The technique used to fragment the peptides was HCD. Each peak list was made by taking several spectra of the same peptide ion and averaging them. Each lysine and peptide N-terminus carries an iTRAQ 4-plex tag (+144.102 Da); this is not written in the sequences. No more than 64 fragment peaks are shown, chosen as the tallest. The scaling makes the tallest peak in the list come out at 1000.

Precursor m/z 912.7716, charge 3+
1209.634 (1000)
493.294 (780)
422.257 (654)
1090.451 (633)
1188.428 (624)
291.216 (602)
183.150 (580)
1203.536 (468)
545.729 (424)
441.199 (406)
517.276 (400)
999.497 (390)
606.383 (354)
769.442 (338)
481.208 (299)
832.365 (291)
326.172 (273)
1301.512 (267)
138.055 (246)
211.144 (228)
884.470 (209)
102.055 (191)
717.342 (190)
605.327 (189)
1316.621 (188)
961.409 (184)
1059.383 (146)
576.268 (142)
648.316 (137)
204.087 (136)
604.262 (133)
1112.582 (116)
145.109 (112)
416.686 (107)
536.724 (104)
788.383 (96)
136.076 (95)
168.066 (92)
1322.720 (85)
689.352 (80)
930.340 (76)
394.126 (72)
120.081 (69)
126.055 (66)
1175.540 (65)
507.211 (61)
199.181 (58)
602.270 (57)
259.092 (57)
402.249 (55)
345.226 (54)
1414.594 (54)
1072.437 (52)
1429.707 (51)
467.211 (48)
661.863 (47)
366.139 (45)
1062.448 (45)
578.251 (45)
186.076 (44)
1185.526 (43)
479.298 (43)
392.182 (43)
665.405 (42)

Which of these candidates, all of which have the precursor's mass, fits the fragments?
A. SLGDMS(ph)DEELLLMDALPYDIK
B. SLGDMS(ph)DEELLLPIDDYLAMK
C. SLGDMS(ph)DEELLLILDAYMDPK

Choice B, SLGDMS(ph)DEELLLPIDDYLAMK. How many b and y ions match? 14 for A, 21 for B and 14 for C.

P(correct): 99%
Peak identities: 1209.63 -> y9, 493.29 -> y3, 422.26 -> y2, 1090.45 -> b9-H3PO4, 1188.43 -> b9, 291.22 -> y1, 183.15 -> LP-CO internal, 1203.54 -> b10-H3PO4, 441.20 -> PIDD internal, 517.28 -> b4, 999.50 -> y7, 606.38 -> y4, 769.44 -> y5, 832.37 -> b7-H3PO4, 326.17 -> PID internal, 1301.51 -> b10, 211.14 -> LP internal, 884.47 -> y6, 102.06 -> imm. E, 717.34 -> b6-H3PO4, 605.33 -> y9 2+, 1316.62 -> b11-H3PO4, 961.41 -> b8-H3PO4, 1059.38 -> b8, 648.32 -> b5, 604.26 -> PIDDY internal, 1112.58 -> y8, 145.11 -> intact tag, 136.08 -> imm. Y, 1322.72 -> y10, 930.34 -> b7, 394.13 -> DDY internal, 507.21 -> IDDY internal, 259.09 -> EE internal, 402.25 -> b3, 345.23 -> b2, 1414.59 -> b11, 1429.71 -> b12-H3PO4, 661.86 -> y10 2+, 392.18 -> DYL internal